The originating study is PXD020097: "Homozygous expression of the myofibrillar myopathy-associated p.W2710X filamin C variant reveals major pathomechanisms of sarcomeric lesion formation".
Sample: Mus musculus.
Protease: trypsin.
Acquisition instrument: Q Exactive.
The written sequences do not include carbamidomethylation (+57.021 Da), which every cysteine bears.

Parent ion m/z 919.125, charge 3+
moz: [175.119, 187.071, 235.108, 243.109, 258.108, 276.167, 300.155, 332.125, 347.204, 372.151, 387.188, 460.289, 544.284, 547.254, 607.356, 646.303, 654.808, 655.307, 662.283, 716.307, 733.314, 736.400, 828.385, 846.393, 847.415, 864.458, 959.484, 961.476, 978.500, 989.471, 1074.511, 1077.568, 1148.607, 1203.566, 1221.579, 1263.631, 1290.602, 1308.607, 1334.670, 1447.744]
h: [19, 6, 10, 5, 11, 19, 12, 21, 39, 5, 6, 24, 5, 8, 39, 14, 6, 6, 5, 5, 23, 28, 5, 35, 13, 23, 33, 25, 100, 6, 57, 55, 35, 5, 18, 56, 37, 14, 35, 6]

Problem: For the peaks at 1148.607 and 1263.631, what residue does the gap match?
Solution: Peak-to-peak difference 115.024; matches aspartate (D), residue mass 115.027.

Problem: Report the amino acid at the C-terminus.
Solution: R, arginine.

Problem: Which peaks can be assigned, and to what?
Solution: 175.119 = y1, 187.071 = internal GE, 235.108 = internal FS, 243.109 = internal NQ, 258.108 = internal QE, 276.167 = y2, 300.155 = internal GEL, 347.204 = y3, 372.151 = internal NQE, 387.188 = internal SLAD, 460.289 = y4, 547.254 = b6, 607.356 = y5, 733.314 = b8, 736.400 = y6, 828.385 = b9-H2O, 846.393 = b9, 864.458 = y7, 959.484 = b10, 961.476 = y8-NH3, 978.500 = y8, 1074.511 = b11, 1077.568 = y9, 1148.607 = y10, 1203.566 = b12-H2O, 1221.579 = b12, 1263.631 = y11, 1290.602 = b13-H2O, 1308.607 = b13, 1334.670 = y12, 1447.744 = y13

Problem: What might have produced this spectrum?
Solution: APSYGAGELLDFSLADAVNQEFLATR (confidence 99%)

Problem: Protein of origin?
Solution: Desmin (Des, P31001), residues 79 to 104.

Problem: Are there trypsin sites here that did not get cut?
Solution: There are none.

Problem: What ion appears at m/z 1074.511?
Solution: m/z 1074.511 is assigned as b11, that is, the first 11 residues (APSYGAGELLD), charge 1+.